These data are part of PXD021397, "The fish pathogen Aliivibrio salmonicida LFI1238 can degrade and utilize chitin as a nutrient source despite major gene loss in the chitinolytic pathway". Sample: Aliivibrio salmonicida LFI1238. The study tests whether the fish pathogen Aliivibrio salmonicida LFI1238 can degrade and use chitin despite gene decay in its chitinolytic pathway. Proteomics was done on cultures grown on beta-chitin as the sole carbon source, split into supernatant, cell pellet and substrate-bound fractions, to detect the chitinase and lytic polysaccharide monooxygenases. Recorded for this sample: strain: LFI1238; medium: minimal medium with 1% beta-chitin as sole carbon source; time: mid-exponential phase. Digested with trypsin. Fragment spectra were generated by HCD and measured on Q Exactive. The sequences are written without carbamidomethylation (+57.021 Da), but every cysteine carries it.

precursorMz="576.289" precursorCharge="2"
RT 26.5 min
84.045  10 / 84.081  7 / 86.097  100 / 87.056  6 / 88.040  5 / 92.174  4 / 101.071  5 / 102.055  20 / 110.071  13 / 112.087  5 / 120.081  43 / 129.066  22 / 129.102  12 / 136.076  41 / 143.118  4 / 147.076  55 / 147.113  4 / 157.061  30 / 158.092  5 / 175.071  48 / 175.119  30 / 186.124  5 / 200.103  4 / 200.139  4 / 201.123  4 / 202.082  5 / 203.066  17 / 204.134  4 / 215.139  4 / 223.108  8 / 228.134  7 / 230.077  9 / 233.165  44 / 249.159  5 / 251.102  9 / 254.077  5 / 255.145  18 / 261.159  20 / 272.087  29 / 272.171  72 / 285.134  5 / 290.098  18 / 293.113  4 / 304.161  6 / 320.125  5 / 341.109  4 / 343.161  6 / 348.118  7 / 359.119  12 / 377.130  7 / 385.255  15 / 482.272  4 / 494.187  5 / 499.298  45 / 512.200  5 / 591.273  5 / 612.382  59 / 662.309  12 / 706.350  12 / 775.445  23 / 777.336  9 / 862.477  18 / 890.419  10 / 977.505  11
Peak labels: Imm-L/I (86.10), Imm-N (87.06), Imm-D (88.04), Imm-R-NH3 (112.09), Imm-Y (136.08), a2 (147.08), b2-H2O (157.06), y1-NH3 (158.09), b2 (175.07), y1 (175.12), int. LN-CO (200.14), int. SD (203.07), int. SY-CO (223.11), int. LN (228.13), int. SY (251.10), y2-NH3 (255.15), b3-H2O (272.09), y2 (272.17), b3 (290.10), b4-H2O (359.12), b4 (377.13), y3 (385.26), y4-NH3 (482.27), y4 (499.30), y5 (612.38), y6 (775.45), y7 (862.48), y8 (977.51)
Peptide call: SSDSYLNIPR
P(correct): 0.99
Mods: none
Formula: C49H78N14O18
Matched intensity: 67%
Bonds covered: 8 of 9
Species: Aliivibrio salmonicida
Observed mass: 1150.563 Da